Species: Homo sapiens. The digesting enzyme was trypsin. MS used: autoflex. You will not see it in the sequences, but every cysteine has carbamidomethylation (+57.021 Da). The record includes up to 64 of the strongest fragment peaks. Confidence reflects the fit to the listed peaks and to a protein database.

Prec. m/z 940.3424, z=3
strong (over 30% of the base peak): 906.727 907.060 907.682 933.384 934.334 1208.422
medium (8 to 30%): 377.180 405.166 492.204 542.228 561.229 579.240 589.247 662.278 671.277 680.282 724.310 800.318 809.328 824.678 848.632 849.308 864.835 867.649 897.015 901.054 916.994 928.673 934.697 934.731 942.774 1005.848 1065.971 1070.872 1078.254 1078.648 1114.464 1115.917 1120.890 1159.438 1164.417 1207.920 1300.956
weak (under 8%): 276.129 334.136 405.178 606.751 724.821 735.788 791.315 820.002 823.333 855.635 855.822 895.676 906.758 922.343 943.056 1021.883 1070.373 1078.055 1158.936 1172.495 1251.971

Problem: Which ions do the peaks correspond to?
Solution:
ion	m/z
y9++	542.228
y10++ +E	606.751
y11++ +E	671.277
y12++ +E	735.788
y13++ +E	800.318
y14++ +E	864.835
y15++ +D	922.343
y16++ +S(ph)	1005.848
y17++ +E	1070.373
y18++ +T	1120.890
y19++ +S	1164.417
y20++ +S	1207.920
y21+++ +E	848.632
y22++ +G	1300.956
b3 +AFG	276.129
b4 +E	405.178
b5 +S	492.204
b6 +S	579.240
b7 +T	680.282
b8 +E	809.328
y14-H2O++	855.822
y20-H3PO4++	1158.936
y22-H3PO4++	1251.971
b6-H2O	561.229
b7-H2O	662.278
b8-H2O	791.315
a4	377.180
precursor-H3PO4+++	907.682
precursor-H2O+++	934.334
int. FGE	334.136
y17++ isotope	1070.872
y20-H3PO4++ isotope	1159.438
y20++ isotope	1208.422

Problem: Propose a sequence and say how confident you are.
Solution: AFGESSTES(ph)DEEEEEGCGHTHCVR [almost certain]